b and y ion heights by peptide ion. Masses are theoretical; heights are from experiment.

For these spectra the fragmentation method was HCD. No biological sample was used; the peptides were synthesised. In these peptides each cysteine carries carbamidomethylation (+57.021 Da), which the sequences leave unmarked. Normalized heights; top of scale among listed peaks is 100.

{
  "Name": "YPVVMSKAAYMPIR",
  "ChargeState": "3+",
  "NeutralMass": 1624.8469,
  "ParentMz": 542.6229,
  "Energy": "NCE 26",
  "mz": [175.119,261.123,288.203,360.192,385.256,459.260,474.255,475.268,516.296,518.784,555.786,584.304,590.301,621.307,633.839,679.360,683.373,726.375,731.899,750.397,805.428,821.434,947.502,1036.561,1110.565],
  "intensity": [8,20,3,12,33,14,8,9,20,12,6,42,5,12,84,31,100,5,69,17,5,23,3,6,3],
  "assignment": ["y1","b2","y2","b3","y3","b4","b9^2","y8^2","y4","y9^2","b10^2","y10^2","b5","b11^2","y11^2","y5","y12^2","b13^2","y13^2","y6","b7","y7","b9","y9","b10"]
}

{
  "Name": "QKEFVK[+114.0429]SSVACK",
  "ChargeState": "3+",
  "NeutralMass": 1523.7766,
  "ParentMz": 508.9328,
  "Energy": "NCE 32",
  "mz": [147.113,257.161,282.644,307.143,378.181,447.229,477.249,496.763,533.272,564.281,570.298,632.340,651.313,698.866,893.451,992.519],
  "intensity": [11,3,1,33,44,22,24,5,6,45,4,15,100,3,11,1],
  "assignment": ["y1","b2","y5^2","y2","y3","y7^2","y4","y8^2","b4","y5","y9^2","b5","y6","y11^2","y7","y8"]
}

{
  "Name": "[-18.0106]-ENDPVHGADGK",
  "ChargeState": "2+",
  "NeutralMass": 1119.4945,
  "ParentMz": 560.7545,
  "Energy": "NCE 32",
  "mz": [147.113,204.134,226.082,292.643,319.161,341.109,342.177,390.198,390.704,438.162,447.220,448.217,537.230,584.279,674.289,683.347,731.311,780.400,802.348,895.427,917.375,974.396],
  "intensity": [13,100,11,10,12,11,2,6,69,32,62,21,6,62,19,8,7,11,6,1,35,6],
  "assignment": ["y1","y2","b2","y6^2","y3","b3","y7^2","y4","y8^2","b4","y5","y9^2","b5","y6","b6","y7","b7","y8","b8","y9","b9","b10"]
}

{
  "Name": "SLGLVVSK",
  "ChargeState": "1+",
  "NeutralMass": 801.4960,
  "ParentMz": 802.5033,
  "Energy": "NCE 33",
  "mz": [147.113,201.123,234.145,258.145,333.213,371.229,432.282,470.297,545.366,569.366,602.387,656.398,715.471],
  "intensity": [10,15,39,84,71,100,41,71,6,13,21,3,2],
  "assignment": ["y1","b2","y2","b3","y3","b4","y4","b5","y5","b6","y6","b7","y7"]
}

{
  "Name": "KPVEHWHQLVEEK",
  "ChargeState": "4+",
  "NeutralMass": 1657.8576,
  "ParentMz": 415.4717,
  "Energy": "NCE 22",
  "mz": [147.113,276.155,348.179,373.208,385.873,405.198,457.735,461.910,504.266,510.928,521.765,534.777,578.307,617.350,627.841],
  "intensity": [8,19,12,8,8,15,15,4,23,100,15,8,8,8,4],
  "assignment": ["y1","y2","b8^3","y6^2","b9^3","y3","b7^2","b11^3","y4","y12^3","b8^2","y8^2","b9^2","y5","b10^2"]
}

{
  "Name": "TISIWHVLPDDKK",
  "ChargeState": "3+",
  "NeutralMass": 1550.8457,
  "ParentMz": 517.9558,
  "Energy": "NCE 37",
  "mz": [147.113,215.139,275.208,301.661,302.171,390.235,476.267,505.262,569.306,602.314,669.364,715.398,814.467,951.526,1137.605],
  "intensity": [32,36,65,1,5,30,37,6,36,100,26,57,50,32,10],
  "assignment": ["y1","b2","y2","y5^2","b3","y3","y8^2","y4","y9^2","y5","y11^2","y6","y7","y8","y9"]
}

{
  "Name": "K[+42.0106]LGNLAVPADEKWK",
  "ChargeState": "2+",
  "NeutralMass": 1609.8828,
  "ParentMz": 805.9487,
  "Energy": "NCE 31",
  "mz": [147.113,284.197,333.192,341.218,455.261,461.287,568.345,590.330,639.382,705.357,738.451,776.394,873.446,972.515,1043.552,1156.636,1270.679,1327.700,1440.785],
  "intensity": [2,23,10,12,14,8,15,13,6,4,4,3,100,22,30,12,4,23,2],
  "assignment": ["y1","b2","y2","b3","b4","y3","b5","y4","b6","y5","b7","y6","y7","y8","y9","y10","y11","y12","y13"]
}

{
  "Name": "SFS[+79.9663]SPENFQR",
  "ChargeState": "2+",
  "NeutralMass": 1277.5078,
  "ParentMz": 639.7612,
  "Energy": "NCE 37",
  "mz": [175.119,235.108,303.178,395.696,402.106,450.246,564.289,693.331,790.384,877.416],
  "intensity": [25,21,8,23,2,10,27,25,100,25],
  "assignment": ["y1","b2","y2","y6^2","b3","y3","y4","y5","y6","y7"]
}

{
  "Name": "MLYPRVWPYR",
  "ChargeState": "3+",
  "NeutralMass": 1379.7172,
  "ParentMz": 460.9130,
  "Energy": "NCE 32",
  "mz": [175.119,245.132,435.235,438.746,487.272,568.804,621.314,625.346,720.383],
  "intensity": [15,7,8,2,38,100,5,77,6],
  "assignment": ["y1","b2","y3","y6^2","y7^2","y8^2","y4","y9^2","y5"]
}